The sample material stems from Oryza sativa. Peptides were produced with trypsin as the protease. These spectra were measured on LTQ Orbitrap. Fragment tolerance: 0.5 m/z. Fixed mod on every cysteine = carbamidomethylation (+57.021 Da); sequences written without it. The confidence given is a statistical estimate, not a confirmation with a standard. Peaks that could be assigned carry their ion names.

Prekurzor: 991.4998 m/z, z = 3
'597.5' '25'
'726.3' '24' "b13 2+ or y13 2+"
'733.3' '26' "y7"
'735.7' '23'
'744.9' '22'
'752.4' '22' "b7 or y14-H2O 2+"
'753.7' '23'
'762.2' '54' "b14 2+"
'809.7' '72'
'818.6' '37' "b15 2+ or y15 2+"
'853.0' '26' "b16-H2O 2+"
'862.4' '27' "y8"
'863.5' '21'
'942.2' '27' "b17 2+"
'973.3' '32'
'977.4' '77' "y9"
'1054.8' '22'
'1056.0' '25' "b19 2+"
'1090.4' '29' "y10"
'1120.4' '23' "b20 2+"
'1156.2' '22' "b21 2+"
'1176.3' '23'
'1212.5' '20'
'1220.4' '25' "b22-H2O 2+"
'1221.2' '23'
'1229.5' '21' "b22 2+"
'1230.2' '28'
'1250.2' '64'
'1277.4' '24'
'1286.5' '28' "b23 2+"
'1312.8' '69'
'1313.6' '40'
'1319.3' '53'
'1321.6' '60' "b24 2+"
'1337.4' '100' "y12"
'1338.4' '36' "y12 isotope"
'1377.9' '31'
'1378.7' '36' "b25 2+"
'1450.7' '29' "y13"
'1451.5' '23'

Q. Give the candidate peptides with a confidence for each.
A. MGLAHLEQNQLTDALSCLDEAFLALAK (prob. 0.99)

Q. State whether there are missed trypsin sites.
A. No site was missed.

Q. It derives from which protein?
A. Uncharacterized protein (OsJ_29312, B9G3I1), residues 1417 to 1443 (other genes whose proteins hold it: 1).

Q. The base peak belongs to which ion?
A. m/z 1337.4 = y12; the last 12 residues (SCLDEAFLALAK), charge 1+.

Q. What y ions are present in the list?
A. y7, y8, y9, y10, y12 and y13.